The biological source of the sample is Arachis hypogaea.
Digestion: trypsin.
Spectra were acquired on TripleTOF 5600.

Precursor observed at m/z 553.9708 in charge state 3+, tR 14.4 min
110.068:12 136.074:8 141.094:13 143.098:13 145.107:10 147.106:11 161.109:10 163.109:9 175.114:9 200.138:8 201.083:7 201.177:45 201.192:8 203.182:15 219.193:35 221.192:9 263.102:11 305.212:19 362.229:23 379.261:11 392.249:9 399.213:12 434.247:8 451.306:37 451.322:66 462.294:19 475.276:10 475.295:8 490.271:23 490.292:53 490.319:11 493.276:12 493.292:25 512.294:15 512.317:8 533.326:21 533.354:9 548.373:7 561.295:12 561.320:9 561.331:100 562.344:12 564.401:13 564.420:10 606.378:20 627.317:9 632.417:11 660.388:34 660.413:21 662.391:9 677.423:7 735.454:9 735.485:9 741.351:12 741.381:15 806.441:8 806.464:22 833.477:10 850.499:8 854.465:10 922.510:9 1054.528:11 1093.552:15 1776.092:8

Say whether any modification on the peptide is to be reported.
Yes. To be listed: an iTRAQ 8-plex tag on the N-terminus.

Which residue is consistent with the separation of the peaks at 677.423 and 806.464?
It works out to 129.041, which fits glutamate (E) (residue mass 129.043).

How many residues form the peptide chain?
The peptide has 12 residues.

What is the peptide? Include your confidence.
(itraq8)-STIAELNDLHSR, 99%

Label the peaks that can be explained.
305.212 [cleaved tag], 392.249 [b1], 399.213 [y3], 475.276 [b2-H2O], 493.292 [b2], 512.294 [y4], 606.378 [b3], 627.317 [y5], 677.423 [b4], 741.351 [y6], 806.464 [b5], 854.465 [y7], 1054.528 [y9]

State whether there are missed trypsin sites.
The peptide contains none.

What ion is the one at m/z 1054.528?
The ion at m/z 1054.528 is y9, corresponding to the last 9 residues (AELNDLHSR), charge 1+.

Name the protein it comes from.
WIT1/2 N-terminal helical bundle domain-containing protein (Ahy_A03g016214, A0A445E2K3), residues 916 to 927 (other genes whose proteins hold it: 1).